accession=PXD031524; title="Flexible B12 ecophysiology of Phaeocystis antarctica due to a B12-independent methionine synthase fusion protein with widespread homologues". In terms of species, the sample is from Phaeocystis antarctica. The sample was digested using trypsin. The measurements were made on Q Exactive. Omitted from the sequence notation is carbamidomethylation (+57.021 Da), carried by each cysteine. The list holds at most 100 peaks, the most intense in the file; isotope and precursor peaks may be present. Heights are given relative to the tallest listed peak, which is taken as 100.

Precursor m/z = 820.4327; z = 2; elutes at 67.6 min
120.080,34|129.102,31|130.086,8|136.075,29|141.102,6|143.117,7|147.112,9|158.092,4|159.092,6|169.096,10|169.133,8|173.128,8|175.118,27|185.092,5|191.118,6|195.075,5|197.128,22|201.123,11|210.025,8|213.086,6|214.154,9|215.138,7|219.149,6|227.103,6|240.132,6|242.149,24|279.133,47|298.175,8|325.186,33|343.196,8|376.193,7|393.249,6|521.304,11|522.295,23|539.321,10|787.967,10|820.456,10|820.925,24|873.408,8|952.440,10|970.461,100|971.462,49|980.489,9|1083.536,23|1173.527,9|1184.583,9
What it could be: {"QLTITIPPGVEDSNR": 0.98}
Calculated mass: 1638.8577 Da
Precursor error: -4.2 ppm
Cleavages seen: 8 of 14
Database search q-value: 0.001
Protein: Uncharacterized protein (PANT1444_LOCUS21585, A0A7S0NGF3)
Protein's organism: Phaeocystis antarctica
Order taken from the database: Q1-L2, P8-D12, S13-N14
Peaks accounted for: 158.092 y(1)-NH3, 175.118 y(1), 197.128 int LT-H2O, 214.154 a(2), 215.138 int LT, 242.149 b(2), 325.186 b(3)-H2O, 343.196 b(3), 376.193 y(3), 539.321 b(5)-H2O, 873.408 y(8), 952.440 y(9)-H2O, 970.461 y(9), 971.462 y(9) 13C, 1083.536 y(10), 1184.583 y(11)